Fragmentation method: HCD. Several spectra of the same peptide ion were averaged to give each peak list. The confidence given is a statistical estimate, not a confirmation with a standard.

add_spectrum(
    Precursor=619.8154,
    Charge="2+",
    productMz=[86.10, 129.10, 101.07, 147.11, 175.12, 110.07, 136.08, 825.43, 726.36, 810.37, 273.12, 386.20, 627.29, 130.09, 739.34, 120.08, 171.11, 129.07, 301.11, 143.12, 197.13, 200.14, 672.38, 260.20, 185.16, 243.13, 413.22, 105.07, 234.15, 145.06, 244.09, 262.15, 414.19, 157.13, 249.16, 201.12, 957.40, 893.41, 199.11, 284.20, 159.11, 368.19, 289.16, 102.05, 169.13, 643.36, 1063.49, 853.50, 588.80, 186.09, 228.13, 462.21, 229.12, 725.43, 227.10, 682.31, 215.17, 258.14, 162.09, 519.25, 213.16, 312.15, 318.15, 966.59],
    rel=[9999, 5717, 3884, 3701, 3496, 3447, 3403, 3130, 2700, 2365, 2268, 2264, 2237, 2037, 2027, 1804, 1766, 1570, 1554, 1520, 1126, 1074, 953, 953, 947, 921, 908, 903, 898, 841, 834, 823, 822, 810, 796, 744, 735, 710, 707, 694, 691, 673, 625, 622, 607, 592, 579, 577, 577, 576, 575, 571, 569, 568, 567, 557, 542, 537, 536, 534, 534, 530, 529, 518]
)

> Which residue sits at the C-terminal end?
That is arginine (R).

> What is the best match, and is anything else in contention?
GADGIVVSNHGGR [99%]

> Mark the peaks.
| m/z | ion |
|---|---|
| 175.12 | y1 |
| 289.16 | y3 |
| 627.29 | y6 |
| 726.36 | y7 |
| 825.43 | y8 |
| 413.22 | y8^2+ |
| 129.07 | b2 |
| 244.09 | b3 |
| 301.11 | b4 |
| 414.19 | b5 |
| 101.07 | a2 |
| 273.12 | a4 |
| 386.20 | a5 |
| 86.10 | imm(L/I) |
| 110.07 | imm(H) |

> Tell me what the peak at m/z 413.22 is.
The peak at m/z 413.22 comes from y8^2+, that is, the last 8 residues (VVSNHGGR), charge 2+.